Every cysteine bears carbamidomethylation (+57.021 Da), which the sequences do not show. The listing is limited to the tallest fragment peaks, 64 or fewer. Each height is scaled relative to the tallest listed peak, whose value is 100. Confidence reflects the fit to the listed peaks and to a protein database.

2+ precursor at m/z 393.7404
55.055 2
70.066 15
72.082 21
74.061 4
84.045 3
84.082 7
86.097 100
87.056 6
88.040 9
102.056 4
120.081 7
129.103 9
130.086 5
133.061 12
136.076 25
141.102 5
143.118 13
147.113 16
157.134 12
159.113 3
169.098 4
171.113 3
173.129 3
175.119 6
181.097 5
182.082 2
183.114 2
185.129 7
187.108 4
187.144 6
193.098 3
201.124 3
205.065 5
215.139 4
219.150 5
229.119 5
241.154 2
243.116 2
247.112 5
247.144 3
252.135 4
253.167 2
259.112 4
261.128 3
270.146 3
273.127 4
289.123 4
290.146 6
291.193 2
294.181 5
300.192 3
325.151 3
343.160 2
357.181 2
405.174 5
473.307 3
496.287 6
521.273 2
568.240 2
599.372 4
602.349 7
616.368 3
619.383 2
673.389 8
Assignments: 147.11 (y1) | 473.31 (y4) | 602.35 (y5) | 673.39 (y6) | 185.13 (b2) | 129.10 (y1-H2O) | 130.09 (y1-NH3) | 157.13 (a2) | 201.12 (int EV-CO) | 229.12 (int EV) | 325.15 (int EVN-H2O) | 343.16 (int EVN) | 72.08 (immonium V) | 84.05 (immonium E-H2O) | 84.08 (immonium K-NH3) | 86.10 (immonium L/I) | 87.06 (immonium N) | 102.06 (immonium E)
Leading candidate: LAEVNLK (95%)
Elemental formula: C35H63N9O11 | Calculated mass: 785.4647 Da | Precursor error: +2.0 ppm | Share of listed intensity explained: 49% | Cleavages seen: 4 of 6 | Protein match: DNA-directed RNA polymerase II subunit RPB1 (RPO21, P04050) | Residues: 732-738 | Organism: Saccharomyces cerevisiae | Precursor neutral mass: 785.466 Da | Order taken from the database: V4-L6

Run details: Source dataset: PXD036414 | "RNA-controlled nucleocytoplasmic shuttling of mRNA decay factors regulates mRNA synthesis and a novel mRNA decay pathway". This one is from Saccharomyces cerevisiae. Experimental condition: treatment: anti-FLAG pull-down (bait Xrn1-FLAG); extract: SDS-PAGE in-gel tryptic digest. The protein sample was treated with trypsin for digestion. Instrument used: Q Exactive. Fragmentation used: HCD.